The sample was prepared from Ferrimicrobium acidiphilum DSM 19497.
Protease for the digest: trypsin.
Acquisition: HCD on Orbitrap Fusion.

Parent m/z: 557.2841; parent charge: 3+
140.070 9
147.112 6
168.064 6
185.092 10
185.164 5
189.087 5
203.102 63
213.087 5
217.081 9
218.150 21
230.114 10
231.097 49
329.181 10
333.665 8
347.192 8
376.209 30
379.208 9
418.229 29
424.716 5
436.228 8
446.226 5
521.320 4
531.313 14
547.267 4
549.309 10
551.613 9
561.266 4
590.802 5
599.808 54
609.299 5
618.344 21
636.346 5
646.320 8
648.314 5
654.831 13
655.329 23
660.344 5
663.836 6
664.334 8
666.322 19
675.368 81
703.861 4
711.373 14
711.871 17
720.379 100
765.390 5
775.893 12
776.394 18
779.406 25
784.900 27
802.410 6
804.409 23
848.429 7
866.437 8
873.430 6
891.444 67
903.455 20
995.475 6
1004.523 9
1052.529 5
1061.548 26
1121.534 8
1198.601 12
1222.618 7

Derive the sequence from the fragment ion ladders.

With a charge of 3+, the precursor at m/z 557.2841 amounts to 1668.830 Da as a neutral molecule.

y series (read from the C-terminus; start 19.018, water plus a proton):
y1 147.112: +128.094 = K
y2 218.150: +71.038 = A
y3 347.192: +129.042 = tentatively E
y4 418.229: +71.037 = A
y5 531.313: +113.084 = L/I
y6 618.344: +87.031 = S
y7 675.368: +57.024 = G
y8 804.409: +129.041 = E
y9 891.444: +87.035 = S
y10 1004.523: +113.079 = L/I
y11 1061.548: +57.025 = G
y12 1198.601: +137.053 = H
MH+ - last y ion: 471.24 = a gap that this step does not resolve

We read the b series from the N-terminus, starting from a proton (1.007):
b2 231.097: +230.090 = a gap that may be E + T, or M + V (this step gives no order)
b 609.299: +378.202 = a gap that this step does not resolve
b 666.322: +57.023 = G
b 779.406: +113.084 = L/I
b 866.437: +87.031 = S
b 995.475: +129.038 = E

Across the two ladders, b 231.097 to the complement of y 1198.601: 241.15 = a gap that may be L/I + Q (this step gives no order)

Combined: [230.090][241.15]HGLSEGSLA[129.042]AK. These steps give only the mass of each gap. I and L are not distinguished.

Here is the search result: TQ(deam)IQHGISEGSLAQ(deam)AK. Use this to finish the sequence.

TQ(deam) accounts for the 230.090 gap (calc. 230.090).
IQ accounts for the 241.15 gap (calc. 241.143).
Q(deam) accounts for the 129.042 gap (calc. 129.043).
Total: 1668.832 Da calculated, 1668.830 Da from the precursor.

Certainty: confident
Interpreted peaks: 720.379 y(14) 2+, 675.368 y(7), 891.444 y(9), 203.102 a(2), 599.808 y(12) 2+, 231.097 b(2), 418.229 y(4), 784.900 y(15) 2+, 1061.548 y(11), 779.406 b(7), 804.409 y(8), 655.329 y(13)-NH3 2+, 618.344 y(6), 218.150 y(2), 666.322 b(6), 776.394 y(15)-NH3 2+, 711.871 y(14)-NH3 2+, 711.373 y(14)-H2O 2+, 531.313 y(5), 654.831 y(13)-H2O 2+, 1198.601 y(12), 775.893 y(15)-H2O 2+, 329.181 y(7)-H2O 2+, 551.613 p-NH3 3+, 379.208 internal-IQH, 1004.523 y(10), 217.081 internal-SE, 347.192 y(3), 866.437 b(8), 333.665 b(6) 2+, 664.334 y(13) 2+ 13C, 1121.534 b(11)-H2O, 436.228 internal-IQHG, 848.429 b(8)-H2O, 995.475 b(9), 873.430 y(9)-H2O, 147.112 y(1), 663.836 y(13) 2+, 189.087 internal-SE-CO, 446.226 y(9) 2+, 213.087 b(2)-H2O, 424.716 b(8)-H2O 2+, 609.299 b(5), 648.314 b(6)-H2O, 590.802 y(12)-H2O 2+, 561.266 b(11)-H2O 2+